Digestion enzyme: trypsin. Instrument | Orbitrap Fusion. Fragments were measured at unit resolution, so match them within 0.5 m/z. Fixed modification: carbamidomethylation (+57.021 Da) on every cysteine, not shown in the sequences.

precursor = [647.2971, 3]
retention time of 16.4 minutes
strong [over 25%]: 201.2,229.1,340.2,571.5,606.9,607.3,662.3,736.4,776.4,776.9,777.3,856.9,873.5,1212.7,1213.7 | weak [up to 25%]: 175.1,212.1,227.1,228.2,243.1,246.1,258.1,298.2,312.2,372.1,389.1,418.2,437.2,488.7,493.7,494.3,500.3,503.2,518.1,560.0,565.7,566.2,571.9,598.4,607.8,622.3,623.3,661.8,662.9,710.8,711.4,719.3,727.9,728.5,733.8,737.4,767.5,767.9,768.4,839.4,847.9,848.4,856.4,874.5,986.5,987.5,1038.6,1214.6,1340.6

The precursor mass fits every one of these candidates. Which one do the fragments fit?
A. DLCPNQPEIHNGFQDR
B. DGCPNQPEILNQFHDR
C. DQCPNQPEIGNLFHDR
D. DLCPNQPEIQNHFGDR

Choose A, DLCPNQPEIHNGFQDR. Matching b and y ions: 18 for A, 1 for B, 2 for C and 15 for D.

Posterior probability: 0.99
Ion assignments:
* 776.4 = y(13) 2+
* 201.2 = a(2)
* 1212.7 = y(10)
* 1213.7 = y(10) 13C
* 606.9 = y(10) 2+
* 229.1 = b(2)
* 571.5 = y(14) 3+
* 873.5 = y(7)
* 736.4 = y(6)
* 389.1 = b(3)
* 518.1 = y(13) 3+
* 856.4 = y(14) 2+ or y(7)-NH3
* 622.3 = y(5)
* 727.9 = y(12) 2+
* 661.8 = y(11)-H2O 2+
* 175.1 = y(1)
* 437.2 = y(7) 2+
* 874.5 = y(7) 13C
* 737.4 = y(6) 13C
* 986.5 = y(8)
* 987.5 = y(8) 13C
* 767.5 = y(13)-H2O 2+
* 493.7 = y(8) 2+
* 418.2 = y(3)
* 1340.6 = y(11)
* 711.4 = b(6)-NH3
* 623.3 = y(5) 13C